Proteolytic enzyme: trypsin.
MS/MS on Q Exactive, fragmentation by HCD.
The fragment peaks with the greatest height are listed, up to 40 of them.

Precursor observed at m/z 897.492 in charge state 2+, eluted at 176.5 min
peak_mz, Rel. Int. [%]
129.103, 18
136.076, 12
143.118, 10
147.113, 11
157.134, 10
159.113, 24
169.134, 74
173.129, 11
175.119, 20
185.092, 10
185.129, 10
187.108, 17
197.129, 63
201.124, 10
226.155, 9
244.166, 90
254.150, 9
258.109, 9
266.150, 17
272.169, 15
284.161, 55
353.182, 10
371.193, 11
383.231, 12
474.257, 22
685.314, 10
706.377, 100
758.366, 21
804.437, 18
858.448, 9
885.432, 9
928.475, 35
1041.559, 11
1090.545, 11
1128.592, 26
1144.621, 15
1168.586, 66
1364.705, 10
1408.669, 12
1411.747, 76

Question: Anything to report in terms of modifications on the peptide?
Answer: None to report.

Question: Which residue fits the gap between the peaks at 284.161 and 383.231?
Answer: The observed gap, 99.070, agrees with the residue mass of valine (V), 99.068.

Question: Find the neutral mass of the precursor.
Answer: Using (m/z − 1.00728) × 2, the mass is 1792.969 Da.

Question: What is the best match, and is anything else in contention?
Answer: {"SVPVPSVSLGLGNDLDPK": "90%"}

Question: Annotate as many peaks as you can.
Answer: 129.103: y1-18, 147.113: y1, 159.113: a2, 169.134: internal VP-28, 173.129: internal SL-28, 185.092: internal PS, 187.108: b2, 197.129: internal VP, 201.124: internal SL, 226.155: y2-18, 244.166: y2, 266.150: b3-18, 284.161: b3, 371.193: internal PSVS, 383.231: b4, 706.377: y14^2, 758.366: y7, 804.437: y16^2, 928.475: y9, 1041.559: y10, 1128.592: y11, 1411.747: y14

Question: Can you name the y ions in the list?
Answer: y1, y2, y7, y9, y10, y11, y14 and y16.

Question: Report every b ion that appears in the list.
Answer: b2, b3 and b4.

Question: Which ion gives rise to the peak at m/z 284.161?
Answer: That's b3 at m/z 284.161, in other words the first 3 residues (SVP), charge 1+.